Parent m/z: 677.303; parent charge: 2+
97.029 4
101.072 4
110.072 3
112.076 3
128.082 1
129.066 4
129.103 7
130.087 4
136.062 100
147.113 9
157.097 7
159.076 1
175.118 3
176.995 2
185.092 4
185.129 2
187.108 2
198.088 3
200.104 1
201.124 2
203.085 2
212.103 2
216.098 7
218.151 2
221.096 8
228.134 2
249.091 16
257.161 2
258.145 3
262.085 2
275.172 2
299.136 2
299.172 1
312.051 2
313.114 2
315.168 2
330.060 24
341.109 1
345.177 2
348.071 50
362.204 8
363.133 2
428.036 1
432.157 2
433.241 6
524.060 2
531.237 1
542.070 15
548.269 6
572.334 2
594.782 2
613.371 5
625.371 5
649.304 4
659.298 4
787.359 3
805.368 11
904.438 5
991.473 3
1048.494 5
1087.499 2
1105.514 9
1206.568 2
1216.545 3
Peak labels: 101.072: immonium Q, 129.103: y1-H2O, 130.087: y1-NH3, 147.113: y1, 185.092: b2-CH4SO, 198.088: int(TGG-H2O), 216.098: int(TGG), 221.096: a2, 249.091: b2, 257.161: y2-H2O, 258.145: y2-NH3, 275.172: y2, 299.136: b4-CH4SO, 345.177: y3-NH3, 362.204: y3, 363.133: b4, 432.157: b5-H2O, 433.241: y4, 531.237: y5-NH3, 548.269: y5, 594.782: y12-H2O^2, 659.298: y6-NH3, 787.359: y7-H2O, 805.368: y7, 904.438: y8, 991.473: y9, 1048.494: y10, 1087.499: y11-H2O, 1105.514: y11, 1206.568: y12
Best candidate: M(+15.99)TGGSVEQDASQK
Posterior probability: 99%
Mods: oxidation on M1
Theoretical neutral mass: 1352.5878 Da
Share of listed intensity explained: 35%
Bond coverage: 11 of 12
Source protein: Cystatin cpi-2 (cpi-2, G5ECM9)
Residues: 22-34
Termini: one end was not made by the enzyme

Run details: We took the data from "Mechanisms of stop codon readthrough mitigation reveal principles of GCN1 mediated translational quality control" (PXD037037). Species in the dataset: Caenorhabditis elegans and Homo sapiens. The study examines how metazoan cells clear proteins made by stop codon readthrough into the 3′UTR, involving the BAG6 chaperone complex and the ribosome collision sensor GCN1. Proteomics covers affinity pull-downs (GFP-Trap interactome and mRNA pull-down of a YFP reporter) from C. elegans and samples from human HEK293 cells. The protein sample was treated with trypsin for digestion. Precursors were fragmented using HCD; instrument: Q Exactive HF.